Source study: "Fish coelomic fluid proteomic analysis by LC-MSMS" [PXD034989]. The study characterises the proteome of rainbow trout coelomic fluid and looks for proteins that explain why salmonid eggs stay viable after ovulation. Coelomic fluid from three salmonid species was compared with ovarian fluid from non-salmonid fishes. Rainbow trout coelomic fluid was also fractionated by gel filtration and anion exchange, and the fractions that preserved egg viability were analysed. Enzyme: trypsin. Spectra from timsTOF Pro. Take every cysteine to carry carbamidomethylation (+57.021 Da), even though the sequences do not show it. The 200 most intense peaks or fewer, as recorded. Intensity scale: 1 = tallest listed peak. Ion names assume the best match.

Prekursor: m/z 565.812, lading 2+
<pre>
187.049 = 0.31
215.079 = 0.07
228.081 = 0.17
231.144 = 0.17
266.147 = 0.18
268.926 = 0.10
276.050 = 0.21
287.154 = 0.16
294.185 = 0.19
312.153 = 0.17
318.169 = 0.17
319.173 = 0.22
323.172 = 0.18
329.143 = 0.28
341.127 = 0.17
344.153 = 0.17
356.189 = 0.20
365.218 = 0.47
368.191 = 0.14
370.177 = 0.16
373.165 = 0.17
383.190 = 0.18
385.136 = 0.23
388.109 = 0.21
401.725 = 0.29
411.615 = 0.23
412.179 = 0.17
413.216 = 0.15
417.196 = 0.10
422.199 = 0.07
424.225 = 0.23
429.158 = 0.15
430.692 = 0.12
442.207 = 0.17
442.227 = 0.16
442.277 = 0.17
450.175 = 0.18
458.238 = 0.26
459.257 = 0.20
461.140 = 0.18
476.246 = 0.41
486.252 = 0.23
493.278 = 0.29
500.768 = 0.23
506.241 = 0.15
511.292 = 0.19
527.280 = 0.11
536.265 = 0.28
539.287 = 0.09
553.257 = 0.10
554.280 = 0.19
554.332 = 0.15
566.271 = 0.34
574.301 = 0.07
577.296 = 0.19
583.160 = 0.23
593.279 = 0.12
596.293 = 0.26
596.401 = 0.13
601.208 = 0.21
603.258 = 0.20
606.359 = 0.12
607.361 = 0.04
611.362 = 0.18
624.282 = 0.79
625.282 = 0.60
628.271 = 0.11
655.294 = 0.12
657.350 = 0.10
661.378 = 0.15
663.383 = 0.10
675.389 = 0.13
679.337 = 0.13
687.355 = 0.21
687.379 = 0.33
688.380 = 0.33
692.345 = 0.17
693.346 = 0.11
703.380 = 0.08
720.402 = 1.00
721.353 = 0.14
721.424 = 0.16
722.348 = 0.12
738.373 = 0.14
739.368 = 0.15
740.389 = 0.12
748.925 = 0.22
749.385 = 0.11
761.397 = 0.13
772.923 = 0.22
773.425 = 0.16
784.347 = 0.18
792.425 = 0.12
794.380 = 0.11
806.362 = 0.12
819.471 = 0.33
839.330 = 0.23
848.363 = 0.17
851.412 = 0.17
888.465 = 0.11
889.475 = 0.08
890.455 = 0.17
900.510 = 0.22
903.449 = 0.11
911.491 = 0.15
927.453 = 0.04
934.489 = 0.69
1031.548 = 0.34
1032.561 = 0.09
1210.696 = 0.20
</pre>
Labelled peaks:
y2 294.185
b3 312.153
int(DVN) 329.143
int(NLQ) 356.189
y3 365.218
y7-NH3²⁺ 401.725
int(DVNL) 442.227
y4-NH3 476.246
y4 493.278
y5 606.359
y5 isotope 607.361
y6-NH3 703.380
y6 720.402
b7-NH3 749.385
y7 819.471
y8 934.489
y9 1031.548
Peptide matches: {"VPDVNLQAFK": "50%", "VPDVNIQAFK": "50%"}
I/L variants: identical fragment masses.
Measured neutral mass: 1129.609 Da